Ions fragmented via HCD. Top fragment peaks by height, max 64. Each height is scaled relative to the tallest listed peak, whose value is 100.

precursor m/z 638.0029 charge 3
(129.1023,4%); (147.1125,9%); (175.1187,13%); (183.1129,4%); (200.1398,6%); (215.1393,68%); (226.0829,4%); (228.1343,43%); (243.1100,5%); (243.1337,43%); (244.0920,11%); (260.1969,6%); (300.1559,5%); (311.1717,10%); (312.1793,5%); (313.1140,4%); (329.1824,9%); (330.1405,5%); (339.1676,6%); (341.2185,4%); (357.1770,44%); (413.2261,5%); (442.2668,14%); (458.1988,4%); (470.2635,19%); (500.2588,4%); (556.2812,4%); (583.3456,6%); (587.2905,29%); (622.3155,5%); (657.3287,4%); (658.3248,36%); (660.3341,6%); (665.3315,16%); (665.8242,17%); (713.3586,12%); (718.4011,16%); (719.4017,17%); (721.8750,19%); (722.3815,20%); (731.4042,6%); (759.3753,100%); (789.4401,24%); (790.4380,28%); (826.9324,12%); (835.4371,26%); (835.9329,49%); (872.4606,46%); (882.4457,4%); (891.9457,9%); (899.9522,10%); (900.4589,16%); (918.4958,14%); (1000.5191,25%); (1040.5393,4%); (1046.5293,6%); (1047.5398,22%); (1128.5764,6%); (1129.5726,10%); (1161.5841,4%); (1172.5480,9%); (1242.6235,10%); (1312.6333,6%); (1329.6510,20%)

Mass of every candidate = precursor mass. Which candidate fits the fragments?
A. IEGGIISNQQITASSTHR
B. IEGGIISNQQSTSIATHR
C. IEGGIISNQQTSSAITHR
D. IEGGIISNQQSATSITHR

A
Matched b and y ions stand at 22 for A, 18 for B, 18 for C and 18 for D.

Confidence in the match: 0.99
Assigned peaks: 175.1187 (y1), 215.1393 (a2), 226.0829 (EGG-H2O internal), 228.1343 (GGI internal), 243.1100 (NQ internal), 243.1337 (b2), 244.0920 (EGG internal), 300.1559 (b3), 312.1793 (y2), 329.1824 (a4), 330.1405 (SNQ internal), 339.1676 (b4-H2O), 341.2185 (GGII internal), 357.1770 (b4), 413.2261 (y3), 442.2668 (a5), 458.1988 (SNQQ internal), 470.2635 (b5), 500.2588 (y4), 556.2812 (y10-NH3++), 583.3456 (b6), 587.2905 (y5), 658.3248 (y6), 665.3315 (y12++), 713.3586 (y13-NH3++), 721.8750 (y13++), 722.3815 (y13++ isotope), 759.3753 (y7), 835.4371 (y16++), 835.9329 (y16++ isotope), 872.4606 (y8), 899.9522 (y17++), 900.4589 (y17++ isotope), 1000.5191 (y9), 1040.5393 (b10), 1128.5764 (y10), 1242.6235 (y11), 1312.6333 (y12-NH3), 1329.6510 (y12)